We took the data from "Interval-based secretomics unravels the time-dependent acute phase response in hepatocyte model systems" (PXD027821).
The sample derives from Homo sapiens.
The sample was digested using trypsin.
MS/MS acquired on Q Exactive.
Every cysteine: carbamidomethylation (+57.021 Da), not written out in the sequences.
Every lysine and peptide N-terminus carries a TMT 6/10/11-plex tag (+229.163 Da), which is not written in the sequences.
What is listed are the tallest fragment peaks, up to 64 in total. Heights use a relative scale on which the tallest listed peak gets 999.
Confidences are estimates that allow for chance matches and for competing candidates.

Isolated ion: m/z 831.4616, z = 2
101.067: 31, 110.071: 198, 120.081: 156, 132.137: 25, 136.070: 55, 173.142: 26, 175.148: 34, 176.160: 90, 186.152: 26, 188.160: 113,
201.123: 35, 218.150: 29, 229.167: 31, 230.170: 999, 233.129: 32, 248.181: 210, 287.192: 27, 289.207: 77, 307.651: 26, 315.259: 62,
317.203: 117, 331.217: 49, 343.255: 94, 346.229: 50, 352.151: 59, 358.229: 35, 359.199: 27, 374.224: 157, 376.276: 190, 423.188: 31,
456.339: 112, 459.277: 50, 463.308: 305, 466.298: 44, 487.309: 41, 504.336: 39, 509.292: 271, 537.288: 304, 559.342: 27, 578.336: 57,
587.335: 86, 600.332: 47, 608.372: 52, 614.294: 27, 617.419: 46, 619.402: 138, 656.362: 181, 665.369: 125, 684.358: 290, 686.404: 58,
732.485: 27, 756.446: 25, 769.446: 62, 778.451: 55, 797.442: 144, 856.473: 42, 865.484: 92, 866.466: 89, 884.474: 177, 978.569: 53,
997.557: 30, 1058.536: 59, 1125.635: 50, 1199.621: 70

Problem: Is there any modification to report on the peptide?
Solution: None.

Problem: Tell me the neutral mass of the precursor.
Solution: Neutral mass = 2 × (m/z − 1.00728) = 1660.909 Da.

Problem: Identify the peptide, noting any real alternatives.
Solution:
* SGYFLSISDSK	confident

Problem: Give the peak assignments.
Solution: whole tag (230.170), y2 (463.308), b3 (537.288), b4 (684.358), a3 (509.292), y1 (376.276), a4 (656.362), b6 (884.474), b2 (374.224), imm F (120.081), b5 (797.442), y4 (665.369), b1 (317.203), y6 (865.484), b6-H2O (866.466), a1 (289.207), b9 (1199.621), a5 (769.446), y3 (578.336), y5 (778.451), y7 (978.569), y8 (1125.635), a2 (346.229), a6 (856.473), int. LS (201.123), b7 (997.557)

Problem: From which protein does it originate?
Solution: Adhesion G-protein coupled receptor G6 (ADGRG6, Q86SQ4), residues 220 to 230.